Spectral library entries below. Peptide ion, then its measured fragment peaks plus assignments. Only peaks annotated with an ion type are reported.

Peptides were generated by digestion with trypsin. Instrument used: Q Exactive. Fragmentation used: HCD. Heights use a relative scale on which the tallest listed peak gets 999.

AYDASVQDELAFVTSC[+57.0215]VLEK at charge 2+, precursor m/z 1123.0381
1824.903  135 y16
1737.874  176 y15
1638.806  368 y14
1621.783  287 y14-17
1620.796  91 y14-18
1510.744  401 y13
1395.721  211 y12
1266.678  295 y11
1153.593  646 y10
1082.556  615 y9
935.487  448 y8
836.419  760 y7
735.373  294 y6
648.338  192 y5
607.274  83 b6
589.262  204 b6-18
508.205  180 b5
490.195  209 b5-18
488.308  122 y4
448.186  102 internal VTSC[+57.0215]
421.171  198 b4
389.239  313 y3
373.135  108 internal QDE
350.135  999 b3
347.138  83 internal SC[+57.0215]V
343.161  104 internal VQD
279.097  248 internal YD
276.155  154 y2
274.104  116 internal DAS
258.145  185 y2-18
256.093  222 internal DAS-18
245.077  82 internal DE
244.093  136 internal QD
243.134  96 internal EL
235.108  316 b2
228.134  126 internal VQ
207.113  359 a2
201.124  90 internal VT
187.108  85 internal SV
187.071  97 internal DA
How sure: high

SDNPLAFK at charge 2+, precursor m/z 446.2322
689.396  210 y6
575.354  601 y5
478.301  111 y4
429.249  64 internal PLAF
396.224  121 internal NPLA
365.218  370 y3
325.187  103 internal NPL
317.108  67 b3
299.098  56 b3-18
294.181  318 y2
288.181  167 y5(2+)
282.181  277 internal PLA
203.066  638 b2
175.071  624 a2
147.113  425 y1
130.086  148 y1-17
129.102  400 y1-18
120.081  720 immonium F
88.040  68 immonium D
87.056  999 immonium N
86.097  678 immonium L/I
84.081  237 immonium K-17
70.066  211 immonium P
How sure: high